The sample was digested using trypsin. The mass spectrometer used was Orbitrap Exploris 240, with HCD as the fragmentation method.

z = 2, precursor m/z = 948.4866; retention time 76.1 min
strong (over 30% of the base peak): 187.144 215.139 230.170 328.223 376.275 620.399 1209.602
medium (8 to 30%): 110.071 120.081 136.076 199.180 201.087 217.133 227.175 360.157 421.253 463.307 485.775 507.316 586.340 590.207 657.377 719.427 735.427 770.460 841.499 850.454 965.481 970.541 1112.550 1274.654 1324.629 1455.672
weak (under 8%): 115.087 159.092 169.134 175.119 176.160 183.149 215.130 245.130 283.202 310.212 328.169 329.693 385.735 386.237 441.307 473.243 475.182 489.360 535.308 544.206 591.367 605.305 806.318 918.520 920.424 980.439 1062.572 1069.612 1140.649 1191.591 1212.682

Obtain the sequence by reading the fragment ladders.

In neutral form, the 2+ precursor at m/z 948.4866 has a mass of 1894.959 Da.

y-ion ladder, read starting at the C-terminus, from H2O plus a proton (19.018):
y1 376.275: +357.257 = K(+229.16)
y2 507.316: +131.041 = M
y3 620.399: +113.083 = L/I
y4 735.427: +115.028 = D
y5 850.454: +115.027 = D
y6 965.481: +115.027 = D
y7 1112.550: +147.069 = F
y8 1209.602: +97.052 = P
y9 1324.629: +115.027 = D
y10 1455.672: +131.043 = M
From: last y ion; to: whole peptide (MH+); difference: 440.29 = an open gap

Reading the b ions from the N-terminus, with a proton (1.007) as the start:
b2 215.139: +214.132 = a mass that would fit L/I + T
b3 328.223: +113.084 = L/I
b4 441.307: +113.084 = L/I

These singly charged ions give only part of the sequence: <gap 214.132>LLMDPFDDDLMK(tmt). Read L as L or I.

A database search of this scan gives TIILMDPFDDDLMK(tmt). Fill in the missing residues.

The gap of 214.132 is TI, calculated 214.132.
Whole peptide: calculated 1894.962 Da, measured 1894.959.

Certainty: 0.99
Interpreted peaks:
| m/z | ion |
|---|---|
| 376.275 | y1+ |
| 507.316 | y2+ |
| 620.399 | y3+ |
| 735.427 | y4+ |
| 850.454 | y5+ |
| 965.481 | y6+ |
| 1112.550 | y7+ |
| 1209.602 | y8+ |
| 605.305 | y8++ |
| 1324.629 | y9+ |
| 1455.672 | y10+ |
| 215.139 | b2+ |
| 328.223 | b3+ |
| 441.307 | b4+ |
| 1191.591 | y8-H2O+ |
| 310.212 | b3-H2O+ |
| 187.144 | a2+ |
| 199.180 | II-CO internal |
| 227.175 | II internal |
| 245.130 | LM internal |
| 360.157 | LMD internal |
| 473.243 | ILMD internal |
| 475.182 | DPFD internal |
| 590.207 | PFDDD internal |
| 120.081 | imm. F |
| 230.170 | whole tag |